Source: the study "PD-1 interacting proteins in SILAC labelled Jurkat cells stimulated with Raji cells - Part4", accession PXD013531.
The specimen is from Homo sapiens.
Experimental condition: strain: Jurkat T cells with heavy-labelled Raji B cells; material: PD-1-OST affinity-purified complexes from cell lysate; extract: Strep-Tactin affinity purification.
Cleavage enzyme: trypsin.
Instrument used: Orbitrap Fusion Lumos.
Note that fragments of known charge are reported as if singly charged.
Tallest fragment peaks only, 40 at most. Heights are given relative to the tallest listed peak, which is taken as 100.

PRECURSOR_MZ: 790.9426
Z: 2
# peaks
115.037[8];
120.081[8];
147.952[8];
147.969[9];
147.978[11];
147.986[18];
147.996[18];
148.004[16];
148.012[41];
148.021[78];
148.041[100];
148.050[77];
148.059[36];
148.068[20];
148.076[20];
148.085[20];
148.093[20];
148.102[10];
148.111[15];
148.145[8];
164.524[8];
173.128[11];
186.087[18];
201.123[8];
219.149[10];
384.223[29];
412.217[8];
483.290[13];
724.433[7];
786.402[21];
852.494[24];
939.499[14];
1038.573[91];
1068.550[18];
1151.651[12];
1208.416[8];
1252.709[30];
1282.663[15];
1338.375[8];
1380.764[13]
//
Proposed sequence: TVQTLWQQLVAQR(+10) - 0.99
PTMs: a heavy SILAC label on R13
Precursor mass error: -0.2 ppm
Intensity explained: 27%
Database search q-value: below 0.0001
Protein: WD repeat- and FYVE domain-containing protein 4 (WDFY4, Q6ZS81)
Position in protein: 2121-2133
Annotated peaks: [(384.223, "y3"), (483.290, "y4"), (724.433, "y6"), (852.494, "y7"), (1038.573, "y8"), (1151.651, "y9"), (1252.709, "y10"), (1380.764, "y11"), (201.123, "b2"), (412.217, "b4-H2O"), (173.128, "a2")]